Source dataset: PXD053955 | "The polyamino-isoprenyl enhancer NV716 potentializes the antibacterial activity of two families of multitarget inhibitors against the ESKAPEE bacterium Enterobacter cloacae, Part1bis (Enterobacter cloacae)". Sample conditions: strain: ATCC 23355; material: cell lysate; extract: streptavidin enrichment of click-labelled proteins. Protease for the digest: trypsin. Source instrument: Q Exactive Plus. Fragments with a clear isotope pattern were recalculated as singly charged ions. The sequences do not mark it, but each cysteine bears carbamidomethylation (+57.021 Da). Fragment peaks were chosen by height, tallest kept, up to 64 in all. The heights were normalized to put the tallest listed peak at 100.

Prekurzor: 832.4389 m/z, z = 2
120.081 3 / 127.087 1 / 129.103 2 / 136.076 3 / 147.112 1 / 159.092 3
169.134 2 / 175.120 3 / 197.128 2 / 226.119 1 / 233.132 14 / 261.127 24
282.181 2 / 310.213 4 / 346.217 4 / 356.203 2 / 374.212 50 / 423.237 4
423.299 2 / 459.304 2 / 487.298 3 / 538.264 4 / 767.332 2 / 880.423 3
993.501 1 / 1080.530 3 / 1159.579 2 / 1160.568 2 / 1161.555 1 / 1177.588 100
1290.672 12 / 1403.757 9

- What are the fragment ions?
  y1 +R 175.120; y3 +FT 423.237; y4 +D 538.264; y6 +ND 767.332; y7 +I 880.423; y8 +L 993.501; y9 +S 1080.530; y10 +P 1177.588; y11 +I 1290.672; y12 +L 1403.757; b2 +M(ox)I 261.127; b3 +L 374.212; b4 +I 487.298; y10-H2O 1159.579; y10-NH3 1160.568; b2-CH4SO 197.128; b3-CH4SO 310.213; b3-H2O 356.203; b4-CH4SO 423.299; a2 233.132; a3 346.217; a4 459.304; imm(F) 120.081

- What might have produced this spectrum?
  1. M(ox)ILIPSLINDDFTR: high

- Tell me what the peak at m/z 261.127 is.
  At m/z 261.127 the ion is b2, which denotes the first 2 residues (MI), charge 1+.

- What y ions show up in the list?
  y1, y3, y4, y6, y7, y8, y9, y10, y11 and y12.

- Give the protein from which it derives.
  DEAD/DEAH box helicase family protein (HWQ14_10605, A0A7H8UE78), residues 325 to 338.